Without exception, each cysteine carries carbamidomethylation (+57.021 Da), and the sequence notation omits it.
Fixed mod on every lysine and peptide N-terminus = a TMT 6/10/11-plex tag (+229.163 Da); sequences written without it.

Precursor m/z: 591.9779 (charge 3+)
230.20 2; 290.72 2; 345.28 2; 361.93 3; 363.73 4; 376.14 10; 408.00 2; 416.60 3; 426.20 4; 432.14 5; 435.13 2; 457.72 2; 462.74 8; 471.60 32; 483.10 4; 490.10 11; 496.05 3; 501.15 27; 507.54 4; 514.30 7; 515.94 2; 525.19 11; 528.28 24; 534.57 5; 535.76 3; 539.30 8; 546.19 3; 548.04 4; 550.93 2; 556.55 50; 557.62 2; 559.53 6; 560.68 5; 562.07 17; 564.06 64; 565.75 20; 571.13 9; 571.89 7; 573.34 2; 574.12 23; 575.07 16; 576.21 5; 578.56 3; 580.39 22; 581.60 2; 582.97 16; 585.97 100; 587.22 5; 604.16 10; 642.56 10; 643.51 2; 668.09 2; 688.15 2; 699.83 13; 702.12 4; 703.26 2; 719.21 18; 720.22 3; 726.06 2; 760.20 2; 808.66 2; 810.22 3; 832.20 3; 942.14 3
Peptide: EHVMSEIDNNK 0.99
Molecular formula: C69[13C]8H126N18[15N]2O25S | Calculated monoisotopic mass: 1772.9133 Da | Matched intensity: 24% | Backbone bonds with an ion: 7 of 10 | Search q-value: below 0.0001 | Protein: Nucleobindin-2 (Nucb2, P81117) | Residues: 299-309 | Order not fixed by the main ion series: E1-H2, V3-M4, S5-E6
Labelled peaks:
b6++: 471.60
b7++: 528.28
y4: 719.21
b10++: 699.83
y7++: 525.19
y2: 490.10
b9++: 642.56
y1: 376.14
y3: 604.16
b6-H2O++: 462.74
y5: 832.20
y5++: 416.60
y4 isotope: 720.22
b2: 496.05

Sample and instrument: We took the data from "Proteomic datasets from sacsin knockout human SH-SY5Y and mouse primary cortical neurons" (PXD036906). Derived from Mus musculus. Protein digestion was performed with trypsin. Tandem mass spectra were obtained by CID. Fragment tolerance: 0.5 m/z.